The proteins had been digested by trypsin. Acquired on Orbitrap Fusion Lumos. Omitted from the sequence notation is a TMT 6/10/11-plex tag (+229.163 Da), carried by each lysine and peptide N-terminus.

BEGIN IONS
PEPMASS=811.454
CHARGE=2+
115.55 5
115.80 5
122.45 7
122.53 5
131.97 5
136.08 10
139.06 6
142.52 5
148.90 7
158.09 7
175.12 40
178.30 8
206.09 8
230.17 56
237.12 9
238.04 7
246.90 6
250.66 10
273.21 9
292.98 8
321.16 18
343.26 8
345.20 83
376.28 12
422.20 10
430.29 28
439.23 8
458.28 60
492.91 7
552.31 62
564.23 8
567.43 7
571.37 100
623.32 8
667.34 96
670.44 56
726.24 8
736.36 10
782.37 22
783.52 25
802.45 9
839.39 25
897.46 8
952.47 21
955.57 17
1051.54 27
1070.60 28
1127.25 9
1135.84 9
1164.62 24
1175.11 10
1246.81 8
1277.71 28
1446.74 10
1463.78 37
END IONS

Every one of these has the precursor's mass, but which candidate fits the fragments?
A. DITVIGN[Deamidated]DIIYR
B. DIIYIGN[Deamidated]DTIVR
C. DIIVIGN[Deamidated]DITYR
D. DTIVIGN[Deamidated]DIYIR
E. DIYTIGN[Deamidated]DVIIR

C, namely DIIVIGN[Deamidated]DITYR.

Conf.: 99%
Peak assignments:
175.12  y1
439.23  y3
552.31  y4
667.34  y5
782.37  y6
839.39  y7
952.47  y8
1051.54  y9
1164.62  y10
1277.71  y11
345.20  b1
458.28  b2
571.37  b3
670.44  b4
783.52  b5
955.57  b7
1070.60  b8
158.09  y1-NH3
321.16  y2-NH3
422.20  y3-NH3
430.29  a2
802.45  p-H2O++
136.08  Y immonium
230.17  whole tag